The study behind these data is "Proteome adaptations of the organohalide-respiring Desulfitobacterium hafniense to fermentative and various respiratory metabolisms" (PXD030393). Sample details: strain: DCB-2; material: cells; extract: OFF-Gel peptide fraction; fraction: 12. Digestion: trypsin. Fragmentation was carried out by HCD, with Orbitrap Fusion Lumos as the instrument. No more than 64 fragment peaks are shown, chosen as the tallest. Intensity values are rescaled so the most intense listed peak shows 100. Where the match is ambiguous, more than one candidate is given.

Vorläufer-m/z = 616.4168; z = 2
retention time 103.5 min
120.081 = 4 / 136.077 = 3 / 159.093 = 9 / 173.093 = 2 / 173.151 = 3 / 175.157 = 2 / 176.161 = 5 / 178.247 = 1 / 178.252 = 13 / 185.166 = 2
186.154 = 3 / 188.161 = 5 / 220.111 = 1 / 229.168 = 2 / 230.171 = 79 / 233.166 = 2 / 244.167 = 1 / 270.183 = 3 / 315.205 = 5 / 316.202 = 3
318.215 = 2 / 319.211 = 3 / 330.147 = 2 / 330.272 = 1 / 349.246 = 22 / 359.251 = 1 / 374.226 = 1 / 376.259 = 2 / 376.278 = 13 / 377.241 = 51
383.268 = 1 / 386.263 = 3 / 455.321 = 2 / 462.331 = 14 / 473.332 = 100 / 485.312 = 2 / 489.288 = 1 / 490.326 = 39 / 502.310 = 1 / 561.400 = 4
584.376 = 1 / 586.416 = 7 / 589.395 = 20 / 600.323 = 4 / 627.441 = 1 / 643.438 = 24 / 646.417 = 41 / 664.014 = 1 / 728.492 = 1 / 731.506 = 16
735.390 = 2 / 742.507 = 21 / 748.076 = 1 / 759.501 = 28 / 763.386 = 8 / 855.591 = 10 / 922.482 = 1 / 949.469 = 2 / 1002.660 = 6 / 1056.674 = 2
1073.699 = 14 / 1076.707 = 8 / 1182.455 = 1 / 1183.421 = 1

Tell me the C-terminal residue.
That is lysine (K).

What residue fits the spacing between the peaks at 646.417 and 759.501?
The peaks are 113.084 apart, matching leucine or isoleucine (L/I) with residue mass 113.084.

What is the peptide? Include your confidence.
[+229.1629]-FIVGLPK[+229.1629]
Confidence in the match: high

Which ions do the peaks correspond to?
473.332  y(2)
230.171  cleaved tag
377.241  b(1)
646.417  b(4)
490.326  b(2)
759.501  b(5)
643.438  y(4)
349.246  a(1)
742.507  y(5)
589.395  b(3)
731.506  a(5)
462.331  a(2)
376.278  y(1)
855.591  y(6)
586.416  y(3)
120.081  immonium F
561.400  a(3)
270.183  int IVG
455.321  y(2)-H2O
359.251  y(1)-NH3
383.268  int IVGL

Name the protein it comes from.
histidine kinase (Dhaf_1006, B8FYH9), residues 496 to 502.

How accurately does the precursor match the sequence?
m/z calculated: 616.4126. Resulting error: +6.9 ppm.

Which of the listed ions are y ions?
y1, y2, y3, y4, y5 and y6.

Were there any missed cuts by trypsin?
Missed sites: 0.